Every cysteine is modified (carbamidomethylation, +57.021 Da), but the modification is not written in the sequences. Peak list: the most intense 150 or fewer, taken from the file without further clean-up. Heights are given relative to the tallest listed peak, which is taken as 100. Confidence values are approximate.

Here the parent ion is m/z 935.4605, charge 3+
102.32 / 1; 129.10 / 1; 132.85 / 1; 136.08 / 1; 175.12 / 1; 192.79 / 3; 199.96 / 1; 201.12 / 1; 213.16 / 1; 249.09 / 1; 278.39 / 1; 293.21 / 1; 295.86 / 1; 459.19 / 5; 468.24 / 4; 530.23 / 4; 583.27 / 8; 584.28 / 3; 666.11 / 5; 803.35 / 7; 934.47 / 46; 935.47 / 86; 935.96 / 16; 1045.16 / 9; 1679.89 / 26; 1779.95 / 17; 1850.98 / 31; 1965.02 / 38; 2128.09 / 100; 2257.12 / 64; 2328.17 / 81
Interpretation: EVTM[Oxidation]AEYNATPLVYLQSPDRHPTR, probability 0.90
Mods: oxidation on M4
Calculated mass: 2803.3599 Da
Mass error: -0.1 ppm
Intensity explained: 61%
Organism: Chlamydomonas reinhardtii
Precursor neutral mass: 2803.360 Da
Ion assignments:
  136.08 imm Y
  175.12 y1
  201.12 a2
  213.16 LV internal
  249.09 TM[Oxidation] internal
  459.19 b4-H2O
  530.23 b5-H2O
  1779.95 y15
  1850.98 y16
  1965.02 y17
  2128.09 y18
  2257.12 y19
  2328.17 y20

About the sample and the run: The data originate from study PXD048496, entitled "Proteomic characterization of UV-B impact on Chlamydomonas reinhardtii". Organism of origin: Chlamydomonas reinhardtii. Protease for the digest: trypsin. The mass spectrometer was Q Exactive HF.